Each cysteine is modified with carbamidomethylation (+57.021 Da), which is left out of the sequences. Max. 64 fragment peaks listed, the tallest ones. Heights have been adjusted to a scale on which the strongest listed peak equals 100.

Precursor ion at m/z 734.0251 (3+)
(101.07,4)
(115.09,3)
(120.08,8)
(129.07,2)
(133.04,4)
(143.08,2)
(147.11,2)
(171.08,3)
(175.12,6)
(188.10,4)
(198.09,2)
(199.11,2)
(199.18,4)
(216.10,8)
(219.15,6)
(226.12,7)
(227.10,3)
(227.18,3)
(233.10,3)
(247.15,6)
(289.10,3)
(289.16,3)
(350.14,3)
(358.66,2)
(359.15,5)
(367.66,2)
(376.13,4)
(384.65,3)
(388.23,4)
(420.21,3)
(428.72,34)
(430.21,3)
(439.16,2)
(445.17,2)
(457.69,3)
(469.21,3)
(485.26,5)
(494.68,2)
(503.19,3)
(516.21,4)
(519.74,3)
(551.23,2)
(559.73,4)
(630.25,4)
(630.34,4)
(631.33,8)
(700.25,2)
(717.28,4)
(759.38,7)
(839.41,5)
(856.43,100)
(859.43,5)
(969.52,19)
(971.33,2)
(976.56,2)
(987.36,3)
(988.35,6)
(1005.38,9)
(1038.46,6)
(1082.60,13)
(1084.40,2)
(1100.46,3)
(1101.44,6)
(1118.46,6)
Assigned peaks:
* 175.12 = y1 +R
* 289.16 = y2 +N
* 388.23 = y3 +V
* 630.34 = y5 +NQ
* 759.38 = y6 +Q[+0.9840]
* 856.43 = y7 +P
* 428.72 = y7^2
* 969.52 = y8 +I
* 485.26 = y8^2
* 1082.60 = y9 +I
* 216.10 = b2 +NT
* 445.17 = b4 +ND
* 516.21 = b5 +A
* 630.25 = b6 +N
* 717.28 = b7 +S
* 1005.38 = b9 +CQ
* 1118.46 = b10 +I
* 839.41 = y7-NH3
* 420.21 = y7-NH3^2
* 198.09 = b2-H2O
* 987.36 = b9-H2O
* 988.35 = b9-NH3
* 1100.46 = b10-H2O
* 1101.44 = b10-NH3
* 188.10 = a2
* 199.11 = int(PQ[+0.9840]-CO)
* 199.18 = int(II-CO)
* 227.10 = int(PQ[+0.9840])
* 227.18 = int(II)
* 289.10 = int(CQ)
* 376.13 = int(SCQ)
* 469.21 = int(PQ[+0.9840]NQ)
* 101.07 = imm. Q
* 133.04 = imm. C(cam)
Assignment: NTNDANSCQIIIPQ[+0.9840]NQVNR, weak, 40%; alternatively NTNDANSCQIIIPQNQ[+0.9840]VNR, very weak, 30%; alternatively NTNDANSCQIIIPQN[+0.9840]QVNR, very weak, 30%
These differ only in where the modification sits.
Observed mass: 2199.053 Da

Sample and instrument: The sample was obtained from Homo sapiens. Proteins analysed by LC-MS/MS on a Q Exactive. The sample: method: Q Exactive, LC-MS/MS. Digestion enzyme: trypsin. Fragmentation by HCD.